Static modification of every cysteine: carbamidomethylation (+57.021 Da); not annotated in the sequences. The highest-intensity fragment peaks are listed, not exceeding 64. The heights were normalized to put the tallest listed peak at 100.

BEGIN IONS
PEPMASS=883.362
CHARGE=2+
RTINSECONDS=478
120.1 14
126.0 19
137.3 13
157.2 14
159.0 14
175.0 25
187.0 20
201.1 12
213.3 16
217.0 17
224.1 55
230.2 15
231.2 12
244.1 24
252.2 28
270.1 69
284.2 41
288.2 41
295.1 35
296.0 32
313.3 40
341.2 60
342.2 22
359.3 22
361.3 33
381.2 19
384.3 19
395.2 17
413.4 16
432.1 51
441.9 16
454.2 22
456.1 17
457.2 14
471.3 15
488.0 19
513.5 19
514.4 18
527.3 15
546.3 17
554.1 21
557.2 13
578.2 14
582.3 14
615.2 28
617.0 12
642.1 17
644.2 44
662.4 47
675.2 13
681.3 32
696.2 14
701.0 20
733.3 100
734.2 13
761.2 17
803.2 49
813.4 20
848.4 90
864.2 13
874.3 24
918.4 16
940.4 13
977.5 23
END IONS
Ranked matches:
1. EGTAEGDEEDATEAWR, confident
Elemental formula: C71H104N20O33
Calculated monoisotopic mass: 1764.7075 Da
Matched intensity: 39%
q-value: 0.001
Order not fixed by the main ion series: E1-G2, E5-E8, T12-E13
Peaks accounted for: 733.3 -> y6 | 848.4 -> y7 | 270.1 -> b3-H2O | 341.2 -> b4-H2O | 432.1 -> y3 | 662.4 -> y5 | 288.2 -> b3 | 361.3 -> y2 | 175.0 -> y1 | 874.3 -> precursor-H2O++ | 977.5 -> y8 | 359.3 -> b4 | 187.0 -> b2 | 918.4 -> b9 | 527.3 -> b6-H2O | 734.2 -> y6 iso1

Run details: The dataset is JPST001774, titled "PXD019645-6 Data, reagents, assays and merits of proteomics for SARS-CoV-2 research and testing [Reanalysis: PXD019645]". The data also support Vero E6 genome annotation and spectral libraries for DIA and PRM assays of viral proteins. The protease used was trypsin. Spectrometer: Orbitrap Fusion Lumos. Fragment tolerance: 0.5 m/z.